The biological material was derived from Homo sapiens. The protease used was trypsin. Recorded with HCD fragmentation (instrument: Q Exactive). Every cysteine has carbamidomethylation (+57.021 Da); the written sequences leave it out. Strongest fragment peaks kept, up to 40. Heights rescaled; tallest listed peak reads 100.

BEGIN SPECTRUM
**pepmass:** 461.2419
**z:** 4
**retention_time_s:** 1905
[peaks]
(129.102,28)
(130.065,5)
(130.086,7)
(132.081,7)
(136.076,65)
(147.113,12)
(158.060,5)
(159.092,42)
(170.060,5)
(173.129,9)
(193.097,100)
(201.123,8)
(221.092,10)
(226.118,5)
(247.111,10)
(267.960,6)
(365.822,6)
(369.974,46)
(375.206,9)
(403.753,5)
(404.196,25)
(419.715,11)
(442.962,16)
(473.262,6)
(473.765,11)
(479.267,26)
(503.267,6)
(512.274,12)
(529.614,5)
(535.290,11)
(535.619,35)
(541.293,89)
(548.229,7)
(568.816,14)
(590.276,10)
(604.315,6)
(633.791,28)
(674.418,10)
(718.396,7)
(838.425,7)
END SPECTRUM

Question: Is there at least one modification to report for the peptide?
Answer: The answer is no.

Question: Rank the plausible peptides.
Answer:
#1 GYWGNKIGKPHTVPCK (secure)

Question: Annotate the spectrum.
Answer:
129.102,y1-H2O
130.086,y1-NH3
136.076,imm. Y
147.113,y1
159.092,imm. W
173.129,int. TV-CO
193.097,a2
201.123,int. TV
221.092,b2
404.196,y3
419.715,y7 2+
479.267,y13 3+
503.267,y4
512.274,y9 2+
541.293,y14 3+
568.816,y10 2+
604.315,y5
718.396,y13 2+
838.425,y7

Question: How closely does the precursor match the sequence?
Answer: The calculated m/z comes out at 461.2424, for an error of -1.2 ppm.

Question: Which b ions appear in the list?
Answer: b2.